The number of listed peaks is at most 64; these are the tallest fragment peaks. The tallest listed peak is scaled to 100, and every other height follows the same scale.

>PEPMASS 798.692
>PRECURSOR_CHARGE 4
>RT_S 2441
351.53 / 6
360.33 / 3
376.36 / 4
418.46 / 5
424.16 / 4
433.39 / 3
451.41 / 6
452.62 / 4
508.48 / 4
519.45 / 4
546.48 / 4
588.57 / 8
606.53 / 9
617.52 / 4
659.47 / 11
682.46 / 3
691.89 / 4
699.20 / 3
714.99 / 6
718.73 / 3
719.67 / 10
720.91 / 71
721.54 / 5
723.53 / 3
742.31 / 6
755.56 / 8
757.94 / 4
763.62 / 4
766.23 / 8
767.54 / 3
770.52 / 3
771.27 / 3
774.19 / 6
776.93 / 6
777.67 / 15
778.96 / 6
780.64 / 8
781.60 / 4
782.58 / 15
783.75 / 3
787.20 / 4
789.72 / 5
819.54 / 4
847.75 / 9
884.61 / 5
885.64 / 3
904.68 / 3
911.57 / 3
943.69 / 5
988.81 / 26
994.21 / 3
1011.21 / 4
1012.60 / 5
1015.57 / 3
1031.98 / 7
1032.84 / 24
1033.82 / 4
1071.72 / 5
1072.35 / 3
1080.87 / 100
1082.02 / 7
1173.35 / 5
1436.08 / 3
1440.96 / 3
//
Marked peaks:
451.41	y1
988.81	y11++
659.47	y11+++
1080.87	y13++
720.91	y13+++
1173.35	y15++
782.58	y15+++
418.46	b1
519.45	b2
606.53	b3
719.67	b4
847.75	b5
904.68	b6
1032.84	b7
588.57	b3-H2O
1033.82	b7 13C
Proposed peptide: [TMTpro]-ITSLQGQPSPDEEENEHLK[TMTpro]K[TMTpro] 99%
PTMs: a TMTpro tag on the N-terminus, a TMTpro tag on K19 and a TMTpro tag on K20
Elemental formula: C120[13C]21H230N30[15N]6O46
Calculated monoisotopic mass: 3190.7292 Da
Cleavages seen: 9 of 19
Source protein: Cerebellar degeneration-related protein 2 (CDR2, Q01850)
Taxon: Homo sapiens
Measured neutral mass: 3190.739 Da

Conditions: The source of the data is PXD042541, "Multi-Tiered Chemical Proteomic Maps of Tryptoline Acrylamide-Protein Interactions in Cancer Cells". The sample was prepared from Homo sapiens. The sample: strain: Ramos; material: cells. The proteins underwent trypsin digestion. Fragmentation by CID. Fragment masses are of low resolution, good to about 0.5 m/z.